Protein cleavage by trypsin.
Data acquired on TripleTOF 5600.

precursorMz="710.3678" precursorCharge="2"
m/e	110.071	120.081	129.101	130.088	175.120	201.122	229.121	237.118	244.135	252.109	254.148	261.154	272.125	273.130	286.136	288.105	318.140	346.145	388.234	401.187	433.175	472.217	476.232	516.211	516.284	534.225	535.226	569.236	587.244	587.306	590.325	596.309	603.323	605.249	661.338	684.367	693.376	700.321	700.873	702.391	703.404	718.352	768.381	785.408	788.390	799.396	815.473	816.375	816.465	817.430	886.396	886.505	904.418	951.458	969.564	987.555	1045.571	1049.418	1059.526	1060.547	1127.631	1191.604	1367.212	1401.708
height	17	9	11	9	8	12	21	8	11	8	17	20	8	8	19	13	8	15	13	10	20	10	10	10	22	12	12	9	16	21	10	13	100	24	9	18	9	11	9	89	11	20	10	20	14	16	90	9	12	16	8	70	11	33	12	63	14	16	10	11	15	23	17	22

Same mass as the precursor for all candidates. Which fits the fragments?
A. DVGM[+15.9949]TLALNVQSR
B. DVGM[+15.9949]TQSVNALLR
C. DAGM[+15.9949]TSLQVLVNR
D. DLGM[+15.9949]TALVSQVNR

DLGM[+15.9949]TALVSQVNR, candidate D. Matched b and y ions by option: 3 for A, 3 for B, 2 for C and 16 for D.

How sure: 99%
Peak assignments:
| m/z | ion |
|---|---|
| 175.120 | y1 |
| 201.122 | a2 |
| 229.121 | b2 |
| 286.136 | b3 |
| 388.234 | y3 |
| 433.175 | b4 |
| 516.211 | b5-H2O |
| 516.284 | y4 |
| 534.225 | b5 |
| 587.244 | b6-H2O |
| 587.306 | y11-H2O^2 |
| 596.309 | y11^2 |
| 603.323 | y5 |
| 605.249 | b6 |
| 684.367 | y6-H2O |
| 700.321 | b7-H2O |
| 702.391 | y6 |
| 718.352 | b7 |
| 799.396 | b8-H2O |
| 815.473 | y7 |
| 886.505 | y8 |
| 969.564 | y9-H2O |
| 987.555 | y9 |
| 1191.604 | y11 |